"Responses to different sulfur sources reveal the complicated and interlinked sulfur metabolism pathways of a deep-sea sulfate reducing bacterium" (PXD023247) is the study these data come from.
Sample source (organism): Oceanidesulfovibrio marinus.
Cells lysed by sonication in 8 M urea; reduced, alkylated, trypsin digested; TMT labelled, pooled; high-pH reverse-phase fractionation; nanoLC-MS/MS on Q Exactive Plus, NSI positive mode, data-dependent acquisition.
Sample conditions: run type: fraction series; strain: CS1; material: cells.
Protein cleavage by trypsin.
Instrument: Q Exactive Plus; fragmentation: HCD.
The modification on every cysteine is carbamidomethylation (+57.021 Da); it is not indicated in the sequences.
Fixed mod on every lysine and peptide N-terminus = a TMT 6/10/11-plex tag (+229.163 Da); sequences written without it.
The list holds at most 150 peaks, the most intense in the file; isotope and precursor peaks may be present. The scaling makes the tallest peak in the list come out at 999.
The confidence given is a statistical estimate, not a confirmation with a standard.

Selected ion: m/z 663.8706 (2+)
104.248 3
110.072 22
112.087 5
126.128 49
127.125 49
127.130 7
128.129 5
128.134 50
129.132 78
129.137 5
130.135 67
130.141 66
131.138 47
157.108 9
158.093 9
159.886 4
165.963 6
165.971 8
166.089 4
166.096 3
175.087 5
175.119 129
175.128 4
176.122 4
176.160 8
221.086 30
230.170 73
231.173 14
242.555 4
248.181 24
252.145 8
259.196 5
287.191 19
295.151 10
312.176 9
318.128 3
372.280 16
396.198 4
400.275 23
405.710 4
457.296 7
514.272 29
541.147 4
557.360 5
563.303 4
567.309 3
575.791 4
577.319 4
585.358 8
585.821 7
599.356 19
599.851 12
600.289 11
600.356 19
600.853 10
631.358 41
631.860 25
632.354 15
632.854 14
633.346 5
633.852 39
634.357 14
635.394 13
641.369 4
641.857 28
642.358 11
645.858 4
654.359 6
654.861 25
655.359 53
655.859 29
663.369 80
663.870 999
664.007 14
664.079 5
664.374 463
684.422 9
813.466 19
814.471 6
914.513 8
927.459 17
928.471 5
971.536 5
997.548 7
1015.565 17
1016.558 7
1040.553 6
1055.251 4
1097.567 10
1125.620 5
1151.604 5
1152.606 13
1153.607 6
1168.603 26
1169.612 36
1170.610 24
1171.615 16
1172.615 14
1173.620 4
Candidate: GIGQVETTHR, firm, 99%
Chemical formula: C53[13C]4H96N17[15N]O18
Monoisotopic mass: 1325.7255 Da
Bonds covered: 9 of 9
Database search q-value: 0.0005
Protein's organism: Oceanidesulfovibrio marinus
Observed mass: 1325.727 Da
Order not fixed by the main ion series: none
Peak assignments:
- immonium H, 110.072
- immonium R-17, 112.087
- tag reporter, 126.128
- tag reporter, 127.125
- tag reporter, 127.130
- tag reporter, 128.129
- tag reporter, 128.134
- tag reporter, 129.132
- tag reporter, 129.137
- tag reporter, 130.135
- tag reporter, 130.141
- tag reporter, 131.138
- y1-18, 157.108
- y1-17, 158.093
- y1, 175.119
- y1 iso1, 176.122
- intact tag, 230.170
- intact tag iso1, 231.173
- a1, 259.196
- b1, 287.191
- y2-17, 295.151
- y2, 312.176
- a2, 372.280
- y3-17, 396.198
- b2, 400.275
- b3, 457.296
- y4, 514.272
- a4, 557.360
- b4, 585.358
- precursor-18(2+), 654.861
- precursor-17(2+), 655.359
- precursor-17(2+) iso1, 655.859
- precursor(2+), 663.870
- precursor(2+) iso1, 664.374
- b5, 684.422
- b6, 813.466
- b6 iso1, 814.471
- b7, 914.513
- y8, 927.459
- b8-18, 997.548
- b8, 1015.565
- y9, 1040.553